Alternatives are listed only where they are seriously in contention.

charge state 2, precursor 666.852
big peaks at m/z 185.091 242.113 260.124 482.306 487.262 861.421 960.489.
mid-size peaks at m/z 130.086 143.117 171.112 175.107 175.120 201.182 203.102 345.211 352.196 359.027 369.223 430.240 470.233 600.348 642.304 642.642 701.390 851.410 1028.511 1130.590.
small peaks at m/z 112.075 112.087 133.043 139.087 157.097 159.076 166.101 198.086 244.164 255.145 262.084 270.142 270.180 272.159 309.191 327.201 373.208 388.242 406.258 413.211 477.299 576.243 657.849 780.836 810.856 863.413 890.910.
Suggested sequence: TTGIVC[+57.0215]TIGPASR (very strong)
Theoretical neutral mass: 1331.6867 Da
Cleavages seen: 9 of 12
Neutral mass: 1331.689 Da
Residues whose order the peaks leave open: P10-S12
Interpreted peaks: 112.09 -> R-NH3 immonium; 133.04 -> C(cam) immonium; 143.12 -> GI-CO internal; 159.08 -> TG internal; 171.11 -> GI internal; 175.11 -> a2; 175.12 -> y1; 185.09 -> b2-H2O; 203.10 -> b2; 242.11 -> b3-H2O; 260.12 -> b3; 262.08 -> C[+57.0215]T internal; 270.18 -> GIV internal; 272.16 -> TGI internal; 345.21 -> a4; 373.21 -> b4; 413.21 -> y4-NH3; 430.24 -> y4; 470.23 -> y5-NH3; 487.26 -> y5; 600.35 -> y6; 657.85 -> precursor-H2O^2; 701.39 -> y7; 861.42 -> y8; 960.49 -> y9; 1130.59 -> y11

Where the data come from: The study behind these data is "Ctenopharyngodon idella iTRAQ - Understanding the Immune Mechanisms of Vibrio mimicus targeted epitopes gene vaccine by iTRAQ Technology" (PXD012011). The sample was sourced from Ctenopharyngodon idella. Digestion: trypsin. Acquisition instrument: Q Exactive.